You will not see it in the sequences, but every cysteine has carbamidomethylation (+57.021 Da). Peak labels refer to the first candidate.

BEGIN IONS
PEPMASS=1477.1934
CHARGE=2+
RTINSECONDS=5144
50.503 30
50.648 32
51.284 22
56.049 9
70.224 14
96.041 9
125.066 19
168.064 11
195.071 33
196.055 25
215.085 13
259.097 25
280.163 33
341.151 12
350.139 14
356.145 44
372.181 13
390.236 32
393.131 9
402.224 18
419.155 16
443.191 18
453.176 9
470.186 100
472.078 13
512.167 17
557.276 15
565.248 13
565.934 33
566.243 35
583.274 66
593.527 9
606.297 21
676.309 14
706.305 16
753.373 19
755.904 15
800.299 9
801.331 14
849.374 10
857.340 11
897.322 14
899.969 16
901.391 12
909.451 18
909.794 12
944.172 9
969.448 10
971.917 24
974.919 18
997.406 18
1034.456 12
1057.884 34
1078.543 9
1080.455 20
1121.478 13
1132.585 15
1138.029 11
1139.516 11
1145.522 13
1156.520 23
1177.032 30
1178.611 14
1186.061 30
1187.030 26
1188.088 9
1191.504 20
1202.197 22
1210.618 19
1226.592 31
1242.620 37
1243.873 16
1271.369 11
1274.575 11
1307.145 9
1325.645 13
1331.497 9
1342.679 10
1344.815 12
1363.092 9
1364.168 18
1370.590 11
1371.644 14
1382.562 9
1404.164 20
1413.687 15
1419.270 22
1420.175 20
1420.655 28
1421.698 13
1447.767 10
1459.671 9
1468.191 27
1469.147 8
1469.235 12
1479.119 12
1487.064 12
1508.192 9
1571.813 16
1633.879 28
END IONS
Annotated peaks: 341.151 (b3), 356.145 (internal PEE), 390.236 (y3), 470.186 (b4), 566.243 (b5-NH3), 583.274 (b5), 606.297 (y5), 753.373 (y6), 849.374 (b7-NH3), 909.451 (y8), 1034.456 (b9-H2O), 1121.478 (b10-H2O), 1139.516 (b10), 1177.032 (y22-H2O(2+)), 1186.061 (y22(2+)), 1226.592 (y11), 1242.620 (y23(2+)), 1307.145 (y24(2+)), 1325.645 (y12), 1371.644 (y25(2+)), 1382.562 (b13), 1404.164 (b26(2+)), 1420.175 (y26(2+)), 1468.191 (prec-H2O(2+)), 1571.813 (y14)
Proposed peptides:
1) NPEEIPWGESGADFVVESTGVFTDKDK (0.99)
Theoretical neutral mass: 2952.3665 Da
Error: +1.9 ppm
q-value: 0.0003
Protein match: Glyceraldehyde-3-phosphate dehydrogenase (L484_006912, W9SF99)
Position in protein: 95-121
Residues the ladder does not order: P6-S10, G11-D13, F14-V15, E17-T19, G20-V21, T23-D24, K25-D26

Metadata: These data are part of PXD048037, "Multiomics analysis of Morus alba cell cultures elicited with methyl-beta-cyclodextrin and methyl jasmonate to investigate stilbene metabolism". The sample under study is from Morus alba. The sample: material: suspension culture cells; extract: total protein, phenol extraction, tryptic digest. Protease: trypsin. Setup: 6550 iFunnel Q-TOF LC/MS, CID.